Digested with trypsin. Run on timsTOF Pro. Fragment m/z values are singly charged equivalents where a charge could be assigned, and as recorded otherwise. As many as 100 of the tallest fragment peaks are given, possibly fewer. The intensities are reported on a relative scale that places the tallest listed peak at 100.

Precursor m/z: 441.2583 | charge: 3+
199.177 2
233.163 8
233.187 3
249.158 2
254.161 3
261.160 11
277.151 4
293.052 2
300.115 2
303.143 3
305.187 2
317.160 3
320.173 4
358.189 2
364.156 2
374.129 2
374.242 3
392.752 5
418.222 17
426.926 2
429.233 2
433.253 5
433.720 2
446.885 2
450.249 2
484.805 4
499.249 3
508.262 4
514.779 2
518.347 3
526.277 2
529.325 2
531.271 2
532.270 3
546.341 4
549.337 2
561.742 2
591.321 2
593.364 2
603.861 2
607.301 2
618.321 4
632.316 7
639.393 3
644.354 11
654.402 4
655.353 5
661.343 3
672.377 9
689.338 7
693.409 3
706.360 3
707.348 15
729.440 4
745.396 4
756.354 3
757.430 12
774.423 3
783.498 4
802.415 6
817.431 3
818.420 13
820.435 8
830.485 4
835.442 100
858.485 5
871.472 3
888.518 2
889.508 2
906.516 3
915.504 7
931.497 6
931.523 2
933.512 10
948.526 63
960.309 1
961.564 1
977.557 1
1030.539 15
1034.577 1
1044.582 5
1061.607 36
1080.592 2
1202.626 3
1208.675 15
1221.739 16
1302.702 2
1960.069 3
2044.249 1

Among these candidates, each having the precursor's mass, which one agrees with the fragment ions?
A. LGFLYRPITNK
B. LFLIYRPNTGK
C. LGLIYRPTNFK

Answer: B
Series b and y, matched ions: 3 for A, 9 for B and 1 for C.

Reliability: 99%
Explained peaks:
* 233.163 = a2
* 249.158 = int. IY-CO
* 254.161 = int. RP
* 261.160 = b2
* 277.151 = int. IY
* 305.187 = y3
* 320.173 = int. YR
* 374.242 = b3
* 418.222 = y7^2
* 433.253 = int. IYR
* 499.249 = y5-NH3
* 546.341 = int. LIYR
* 655.353 = y6-NH3
* 672.377 = y6
* 817.431 = y7-H2O
* 818.420 = y7-NH3
* 835.442 = y7
* 931.497 = y8-NH3
* 948.526 = y8
* 1044.582 = y9-NH3
* 1061.607 = y9
* 1208.675 = y10